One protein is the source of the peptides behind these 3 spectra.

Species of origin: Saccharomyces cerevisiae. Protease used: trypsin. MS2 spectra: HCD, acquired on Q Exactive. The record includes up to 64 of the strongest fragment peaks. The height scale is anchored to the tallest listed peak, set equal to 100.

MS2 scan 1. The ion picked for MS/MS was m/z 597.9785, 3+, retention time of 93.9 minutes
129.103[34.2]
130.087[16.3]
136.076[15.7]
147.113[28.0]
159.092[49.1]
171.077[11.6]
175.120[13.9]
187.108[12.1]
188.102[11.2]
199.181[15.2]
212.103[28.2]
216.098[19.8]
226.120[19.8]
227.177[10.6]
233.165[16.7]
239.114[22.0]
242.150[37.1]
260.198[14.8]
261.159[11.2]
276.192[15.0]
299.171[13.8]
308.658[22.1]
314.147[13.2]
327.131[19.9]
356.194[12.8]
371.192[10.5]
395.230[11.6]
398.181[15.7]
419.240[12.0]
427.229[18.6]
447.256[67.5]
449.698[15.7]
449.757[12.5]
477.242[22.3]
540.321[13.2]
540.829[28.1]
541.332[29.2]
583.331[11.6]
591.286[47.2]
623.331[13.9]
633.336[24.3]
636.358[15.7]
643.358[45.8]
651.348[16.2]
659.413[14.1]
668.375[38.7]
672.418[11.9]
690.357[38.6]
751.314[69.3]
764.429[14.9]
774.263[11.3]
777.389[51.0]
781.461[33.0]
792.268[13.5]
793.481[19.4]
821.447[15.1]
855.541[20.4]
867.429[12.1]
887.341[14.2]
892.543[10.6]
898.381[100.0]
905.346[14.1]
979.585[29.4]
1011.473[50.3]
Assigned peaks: 175.120 (y1 +R) | 477.242 (y4 +STN) | 591.286 (y5 +N) | 751.314 (y6 +C[+57.0215]) | 898.381 (y7 +F) | 449.698 (y7(2+)) | 1011.473 (y8 +I) | 242.150 (b2 +LQ) | 668.375 (b6) | 781.461 (b7 +I) | 651.348 (b6-NH3) | 764.429 (b7-NH3) | 314.147 (int NQA) | 356.194 (int QIN) | 427.229 (int INQA)
Best hit: LQINQAIIFC[+57.0215]NSTNR 99%

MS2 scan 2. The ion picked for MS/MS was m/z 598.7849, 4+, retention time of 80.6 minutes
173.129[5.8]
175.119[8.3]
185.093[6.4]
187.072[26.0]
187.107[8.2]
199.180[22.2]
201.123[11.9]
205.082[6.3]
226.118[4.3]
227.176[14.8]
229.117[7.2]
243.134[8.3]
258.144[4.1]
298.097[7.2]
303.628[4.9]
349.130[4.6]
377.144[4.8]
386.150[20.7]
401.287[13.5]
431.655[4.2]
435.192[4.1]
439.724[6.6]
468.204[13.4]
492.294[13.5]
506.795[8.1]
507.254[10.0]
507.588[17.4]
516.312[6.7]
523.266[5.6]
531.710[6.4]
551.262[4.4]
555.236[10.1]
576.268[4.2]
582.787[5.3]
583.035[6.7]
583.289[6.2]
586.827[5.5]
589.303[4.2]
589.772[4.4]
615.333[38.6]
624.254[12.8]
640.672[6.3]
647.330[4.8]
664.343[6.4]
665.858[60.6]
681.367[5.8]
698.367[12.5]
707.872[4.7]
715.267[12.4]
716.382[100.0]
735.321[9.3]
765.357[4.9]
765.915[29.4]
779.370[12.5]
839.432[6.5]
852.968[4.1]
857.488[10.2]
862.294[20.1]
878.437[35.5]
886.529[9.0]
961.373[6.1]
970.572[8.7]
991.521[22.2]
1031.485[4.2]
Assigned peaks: 175.119 (y1 +R) | 401.287 (y3 +IL) | 516.312 (y4 +D) | 586.827 (y10(2+)) | 615.333 (y11(2+) +G) | 665.858 (y12(2+) +T) | 716.382 (y13(2+) +T) | 765.915 (y14(2+) +V) | 839.432 (y15(2+) +M[+15.9949]) | 298.097 (b2 +HC[+57.0215]) | 468.204 (b4 +GI) | 555.236 (b5 +S) | 715.267 (b6 +C[+57.0215]) | 862.294 (b7 +M[+15.9949]) | 431.655 (b7(2+)) | 961.373 (b8 +V) | 531.710 (b9(2+) +T) | 707.872 (y13-NH3(2+)) | 349.130 (b6-H2O(2+)) | 582.787 (precursor-CH4SO(4+)) | 173.129 (int IS-CO) | 199.180 (int IL-CO) | 201.123 (int IS) | 227.176 (int IL) | 229.117 (int DI) | 258.144 (int GIS) | 583.035 (precursor-CH4SO(4+) iso1) | 583.289 (precursor-CH4SO(4+) iso2)
Best hit: HC[+57.0215]GISC[+57.0215]M[+15.9949]VTTGGTNLRDDILR 99%

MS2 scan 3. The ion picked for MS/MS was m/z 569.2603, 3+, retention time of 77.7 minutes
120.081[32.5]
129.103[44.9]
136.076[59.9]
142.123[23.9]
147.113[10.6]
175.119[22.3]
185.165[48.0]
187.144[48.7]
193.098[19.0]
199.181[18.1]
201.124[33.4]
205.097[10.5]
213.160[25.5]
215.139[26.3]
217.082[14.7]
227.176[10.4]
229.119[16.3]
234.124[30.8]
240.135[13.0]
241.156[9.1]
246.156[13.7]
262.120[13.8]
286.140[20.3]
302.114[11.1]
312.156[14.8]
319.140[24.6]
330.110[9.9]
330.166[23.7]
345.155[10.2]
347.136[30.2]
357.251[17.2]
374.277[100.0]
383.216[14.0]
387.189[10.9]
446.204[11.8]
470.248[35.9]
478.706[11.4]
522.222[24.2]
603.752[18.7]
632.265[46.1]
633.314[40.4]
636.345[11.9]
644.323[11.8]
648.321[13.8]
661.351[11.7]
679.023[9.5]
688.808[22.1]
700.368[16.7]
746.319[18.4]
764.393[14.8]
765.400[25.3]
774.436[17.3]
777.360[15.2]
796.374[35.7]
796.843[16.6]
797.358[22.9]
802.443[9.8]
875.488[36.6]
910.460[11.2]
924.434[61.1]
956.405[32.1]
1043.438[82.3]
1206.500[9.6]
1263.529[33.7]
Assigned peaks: 175.119 (y1 +R) | 246.156 (y2 +A) | 383.216 (y3 +H) | 470.248 (y4 +S) | 633.314 (y5 +Y) | 796.374 (y6 +Y) | 956.405 (y7 +C[+57.0215]) | 478.706 (y7(2+)) | 1043.438 (y8 +S) | 522.222 (y8(2+)) | 1206.500 (y9 +Y) | 603.752 (y9(2+)) | 1263.529 (y10 +G) | 632.265 (y10(2+)) | 688.808 (y11(2+) +L) | 746.319 (y12(2+) +D) | 796.843 (y13(2+) +T) | 215.139 (b2 +IT) | 330.166 (b3 +D) | 312.156 (b3-H2O) | 187.144 (a2) | 201.124 (int DL-CO) | 217.082 (int TD) | 229.119 (int DL) | 286.140 (int DLG) | 387.189 (int TDLG) | 136.076 (imm Y)
Best hit: ITDLGYSC[+57.0215]YYSHAR 99%

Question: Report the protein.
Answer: ATP-dependent RNA helicase DHH1 (DHH1, P39517).

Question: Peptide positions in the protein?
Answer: HCGISCMVTTGGTNLRDDILR (140-160), LQINQAIIFCNSTNR (281-295), ITDLGYSCYYSHAR (303-316).

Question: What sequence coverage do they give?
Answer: 10% coverage, from 50 of 506 residues.